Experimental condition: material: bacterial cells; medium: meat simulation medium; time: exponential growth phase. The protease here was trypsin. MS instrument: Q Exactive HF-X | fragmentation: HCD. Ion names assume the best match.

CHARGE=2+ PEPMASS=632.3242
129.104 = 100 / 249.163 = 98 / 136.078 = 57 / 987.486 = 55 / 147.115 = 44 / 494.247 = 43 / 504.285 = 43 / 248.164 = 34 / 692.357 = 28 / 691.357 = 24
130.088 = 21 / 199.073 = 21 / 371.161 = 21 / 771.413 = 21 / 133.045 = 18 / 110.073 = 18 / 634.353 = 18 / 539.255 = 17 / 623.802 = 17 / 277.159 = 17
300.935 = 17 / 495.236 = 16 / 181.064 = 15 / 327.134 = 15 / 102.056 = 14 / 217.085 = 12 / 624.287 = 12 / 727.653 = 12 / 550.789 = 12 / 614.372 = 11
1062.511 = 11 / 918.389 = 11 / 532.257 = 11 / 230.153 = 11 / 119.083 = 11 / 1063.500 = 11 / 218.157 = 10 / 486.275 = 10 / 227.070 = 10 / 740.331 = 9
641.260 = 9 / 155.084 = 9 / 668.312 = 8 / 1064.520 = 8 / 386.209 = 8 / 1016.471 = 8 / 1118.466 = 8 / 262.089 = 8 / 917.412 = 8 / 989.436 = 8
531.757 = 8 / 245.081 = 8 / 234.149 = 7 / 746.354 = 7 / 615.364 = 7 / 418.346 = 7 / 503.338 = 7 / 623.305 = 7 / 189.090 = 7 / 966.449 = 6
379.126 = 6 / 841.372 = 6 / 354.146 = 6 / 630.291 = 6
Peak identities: 147.12 -> y1 +K; 248.16 -> y2 +T; 634.35 -> y6; 771.41 -> y7 +H; 386.21 -> y7^2+; 987.49 -> y9 +SE; 494.25 -> y9^2+; 550.79 -> y10^2+ +I; 277.16 -> b2 +YI; 630.29 -> b5 +SEH; 917.41 -> b8 +SEA; 129.10 -> y1-H2O; 130.09 -> y1-NH3; 230.15 -> y2-H2O; 249.16 -> a2; 189.09 -> int. SE-CO; 199.07 -> int. SE-H2O; 217.09 -> int. SE; 354.15 -> int. SEH; 102.06 -> immonium E; 110.07 -> immonium H; 136.08 -> immonium Y
Putative peptide: YISEHSEAVTK
How sure: 99%
Runners-up: none
PTMs: none
Molecular formula: C55H86N14O20
Calculated mass: 1262.6143 Da
Error: +15.5 ppm
Share of listed intensity explained: 56%
Cleavages seen: 7 of 10
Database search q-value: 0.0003
Stretches of unproven order: S3-E4, S6-A8